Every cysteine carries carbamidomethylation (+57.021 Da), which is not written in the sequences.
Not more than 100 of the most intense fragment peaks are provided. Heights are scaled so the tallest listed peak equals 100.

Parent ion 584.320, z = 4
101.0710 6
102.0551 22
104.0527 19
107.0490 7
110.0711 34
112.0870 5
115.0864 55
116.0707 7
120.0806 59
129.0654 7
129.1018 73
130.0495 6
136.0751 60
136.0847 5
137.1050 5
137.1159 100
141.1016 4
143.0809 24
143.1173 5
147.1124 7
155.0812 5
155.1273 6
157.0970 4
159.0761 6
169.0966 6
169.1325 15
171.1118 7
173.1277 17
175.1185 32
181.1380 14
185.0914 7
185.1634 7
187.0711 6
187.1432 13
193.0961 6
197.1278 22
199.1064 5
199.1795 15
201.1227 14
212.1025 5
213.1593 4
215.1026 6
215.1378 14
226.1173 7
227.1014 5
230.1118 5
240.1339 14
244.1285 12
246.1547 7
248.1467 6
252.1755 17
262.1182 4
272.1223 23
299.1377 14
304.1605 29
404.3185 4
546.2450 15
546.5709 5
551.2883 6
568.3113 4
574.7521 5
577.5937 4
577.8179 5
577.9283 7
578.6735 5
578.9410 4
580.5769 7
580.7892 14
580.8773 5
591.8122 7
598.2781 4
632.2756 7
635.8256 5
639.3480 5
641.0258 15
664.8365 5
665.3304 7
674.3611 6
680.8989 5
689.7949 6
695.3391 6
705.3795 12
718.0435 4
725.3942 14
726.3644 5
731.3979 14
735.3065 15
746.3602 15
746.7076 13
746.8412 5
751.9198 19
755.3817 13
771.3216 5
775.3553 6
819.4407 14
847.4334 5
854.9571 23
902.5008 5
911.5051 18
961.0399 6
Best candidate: AAN(deam)GVVLATEKKQKSILYDER
Probability correct: 90%
PTMs: deamidation on N3; Calculated mass: 2333.2591 Da; Share of listed intensity explained: 29%; Bonds covered: 8 of 20; Species: Homo sapiens; Stretches of unproven order: N3-V5, T9-I16, L17-D19
Peak annotations:
  101.07 immonium Q
  102.06 immonium E
  112.09 immonium R-NH3
  115.09 a2
  136.08 immonium Y
  143.08 b2
  175.12 y1
  230.11 a3
  272.12 int(N(deam)GV)
  304.16 y2
  641.03 y16(3+)
  695.34 y5
  731.40 y19(3+)
  819.44 y13(2+)
  854.96 y14(2+)
  902.50 y15-H2O(2+)
  911.51 y15(2+)
  961.04 y16(2+)

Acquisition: Taxonomy: Homo sapiens. Sample details: material: cell lysate; method: SILAC, Q Exactive; silac pair: MCF-10A vs MCF-7. Digestion protease: trypsin. Note that fragmentation was by HCD.